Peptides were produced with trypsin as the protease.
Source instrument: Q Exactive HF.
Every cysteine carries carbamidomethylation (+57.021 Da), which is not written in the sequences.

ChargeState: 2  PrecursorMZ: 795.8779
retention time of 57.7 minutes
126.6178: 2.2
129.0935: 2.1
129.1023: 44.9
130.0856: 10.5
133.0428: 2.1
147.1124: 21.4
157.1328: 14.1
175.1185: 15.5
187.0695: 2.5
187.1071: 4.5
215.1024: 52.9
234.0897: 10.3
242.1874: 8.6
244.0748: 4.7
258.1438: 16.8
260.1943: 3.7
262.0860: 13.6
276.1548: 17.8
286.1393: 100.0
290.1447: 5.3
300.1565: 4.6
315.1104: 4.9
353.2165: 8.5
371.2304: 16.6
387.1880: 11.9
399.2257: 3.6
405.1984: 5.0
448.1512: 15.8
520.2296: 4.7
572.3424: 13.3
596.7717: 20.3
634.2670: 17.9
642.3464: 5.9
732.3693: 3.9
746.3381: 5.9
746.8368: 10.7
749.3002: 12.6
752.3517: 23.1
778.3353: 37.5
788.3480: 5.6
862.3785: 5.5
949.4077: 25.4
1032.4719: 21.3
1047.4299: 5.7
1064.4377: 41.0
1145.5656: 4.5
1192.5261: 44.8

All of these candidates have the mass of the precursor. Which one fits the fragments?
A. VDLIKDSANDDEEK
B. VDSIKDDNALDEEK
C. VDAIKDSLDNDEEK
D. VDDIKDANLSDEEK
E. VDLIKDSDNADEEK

C. A count of matched b and y ions gives 7 for A, 7 for B, 16 for C, 6 for D and 6 for E.

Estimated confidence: 99%
Explained peaks: [(286.14, "b3"), (215.10, "b2"), (129.10, "y1-H2O"), (1192.53, "y10"), (1064.44, "y9"), (949.41, "y8"), (147.11, "y1"), (596.77, "y10 2+"), (634.27, "y5"), (276.15, "y2"), (258.14, "a3"), (371.23, "a4"), (749.30, "y6"), (387.19, "y3-H2O"), (746.84, "y13 2+ M+1"), (130.09, "y1-NH3"), (242.19, "internal IK"), (642.35, "b6"), (746.34, "y13 2+"), (862.38, "y7"), (405.20, "y3"), (520.23, "y4"), (300.16, "internal DAI"), (187.11, "a2"), (399.23, "b4"), (187.07, "internal DA")]